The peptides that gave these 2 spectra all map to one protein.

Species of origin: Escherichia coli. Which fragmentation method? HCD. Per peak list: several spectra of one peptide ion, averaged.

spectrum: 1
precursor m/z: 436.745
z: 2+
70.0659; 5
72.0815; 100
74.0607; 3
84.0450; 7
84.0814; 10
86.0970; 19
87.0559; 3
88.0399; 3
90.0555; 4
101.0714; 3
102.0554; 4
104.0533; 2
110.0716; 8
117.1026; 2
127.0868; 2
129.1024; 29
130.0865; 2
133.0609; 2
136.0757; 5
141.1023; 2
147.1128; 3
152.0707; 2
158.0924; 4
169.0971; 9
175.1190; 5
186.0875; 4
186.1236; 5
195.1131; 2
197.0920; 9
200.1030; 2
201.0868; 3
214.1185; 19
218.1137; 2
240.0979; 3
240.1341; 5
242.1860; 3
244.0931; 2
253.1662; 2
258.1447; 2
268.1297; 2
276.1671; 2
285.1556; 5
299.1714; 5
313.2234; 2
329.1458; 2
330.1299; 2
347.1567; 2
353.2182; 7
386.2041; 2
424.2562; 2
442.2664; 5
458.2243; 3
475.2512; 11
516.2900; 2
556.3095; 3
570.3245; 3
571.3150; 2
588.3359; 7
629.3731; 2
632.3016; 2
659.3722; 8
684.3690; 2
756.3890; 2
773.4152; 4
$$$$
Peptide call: VNALKEQA
Confidence: very high
Matched peaks:
  72.08 imm(V)
  84.05 imm(E-18)
  84.08 imm(K-17)
  86.10 imm(L/I)
  87.06 imm(N)
  90.06 y1
  101.07 imm(Q)
  102.06 imm(E)
  158.09 int NA-28
  186.09 int NA
  186.12 a2
  197.09 b2-17
  200.10 y2-18
  201.09 y2-17
  214.12 b2
  218.11 y2
  240.13 int KE-18
  242.19 int LK
  258.14 int KE
  268.13 b3-17
  285.16 b3
  299.17 int NAL
  313.22 int ALK
  329.15 y3-18
  330.13 y3-17
  347.16 y3
  386.20 int KEQ
  442.27 int ALKE
  458.22 y4-17
  475.25 y4
  570.32 y5-18
  588.34 y5
  659.37 y6
  756.39 y7-17
  773.42 y7

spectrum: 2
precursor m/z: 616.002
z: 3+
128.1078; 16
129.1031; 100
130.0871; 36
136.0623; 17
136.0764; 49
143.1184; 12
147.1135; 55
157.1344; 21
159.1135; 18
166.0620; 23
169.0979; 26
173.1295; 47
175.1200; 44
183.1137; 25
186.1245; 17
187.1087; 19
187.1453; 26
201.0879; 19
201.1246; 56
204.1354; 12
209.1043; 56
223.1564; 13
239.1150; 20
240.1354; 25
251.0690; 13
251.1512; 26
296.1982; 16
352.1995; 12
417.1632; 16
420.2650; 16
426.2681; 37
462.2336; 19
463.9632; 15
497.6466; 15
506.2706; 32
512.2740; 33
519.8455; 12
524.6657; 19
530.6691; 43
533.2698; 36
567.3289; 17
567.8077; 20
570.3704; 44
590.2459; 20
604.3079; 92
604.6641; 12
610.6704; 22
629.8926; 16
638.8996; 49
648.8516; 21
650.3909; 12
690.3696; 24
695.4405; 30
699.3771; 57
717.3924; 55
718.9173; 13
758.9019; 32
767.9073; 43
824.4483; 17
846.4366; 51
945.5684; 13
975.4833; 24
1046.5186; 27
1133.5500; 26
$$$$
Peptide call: TVTALKVSAEEIAAASER
Confidence: very high
Matched peaks:
  173.13 a2
  175.12 y1
  183.11 b2-18
  201.12 b2
  417.16 int SAEE
  462.23 y4
  533.27 y5
  604.31 y6
  699.38 y7-18
  717.39 y7
  846.44 y8
  975.48 y9
  1046.52 y10
  1133.55 y11

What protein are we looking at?
Histidinol dehydrogenase (hisD, P06988).

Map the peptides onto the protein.
TVTALKVSAEEIAAASER (62-79), VNALKEQA (427-434).

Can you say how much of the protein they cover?
26 of 434 residues (6%).